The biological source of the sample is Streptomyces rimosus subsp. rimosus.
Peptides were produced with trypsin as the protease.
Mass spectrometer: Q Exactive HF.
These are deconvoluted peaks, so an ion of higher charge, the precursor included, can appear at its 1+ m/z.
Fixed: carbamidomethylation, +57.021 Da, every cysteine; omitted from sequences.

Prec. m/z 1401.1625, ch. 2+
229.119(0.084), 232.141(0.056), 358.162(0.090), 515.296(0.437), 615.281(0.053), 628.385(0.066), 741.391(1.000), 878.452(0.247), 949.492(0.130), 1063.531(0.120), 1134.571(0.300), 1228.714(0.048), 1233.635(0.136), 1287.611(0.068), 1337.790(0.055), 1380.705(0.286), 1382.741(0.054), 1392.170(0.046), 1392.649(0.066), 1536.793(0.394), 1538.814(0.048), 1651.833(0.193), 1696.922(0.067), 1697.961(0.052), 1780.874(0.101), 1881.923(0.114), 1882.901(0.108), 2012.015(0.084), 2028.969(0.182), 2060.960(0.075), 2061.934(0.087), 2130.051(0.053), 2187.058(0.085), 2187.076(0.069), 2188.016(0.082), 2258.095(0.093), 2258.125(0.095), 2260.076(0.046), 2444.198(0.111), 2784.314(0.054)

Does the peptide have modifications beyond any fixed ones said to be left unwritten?
None.

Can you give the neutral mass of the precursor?
First m/z − 1.00728, then × 2: 2800.310 Da.

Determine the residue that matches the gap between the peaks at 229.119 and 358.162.
The difference is 129.043, which corresponds to glutamate (E), residue mass 129.043.

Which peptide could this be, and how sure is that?
VEEWAGTFTEDGVFVANAHPEPSVGR, probability 0.99

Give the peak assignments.
y(2) (232.141); y(5) (515.296); y(7) (741.391); y(8) (878.452); y(9) (949.492); y(10) (1063.531); y(11) (1134.571); y(12) (1233.635); y(13) (1380.705); y(15) (1536.793); y(16) (1651.833); y(17) (1780.874); y(18) (1881.923); y(19) (2028.969); y(20) (2130.051); y(21) (2187.058); y(22) (2258.095); y(23) (2444.198); b(2) (229.119); b(3) (358.162); b(5) (615.281); b(19) (2060.960); precursor-H2O^2 (1392.170); precursor-NH3^2 (1392.649)

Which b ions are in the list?
b2, b3, b5 and b19.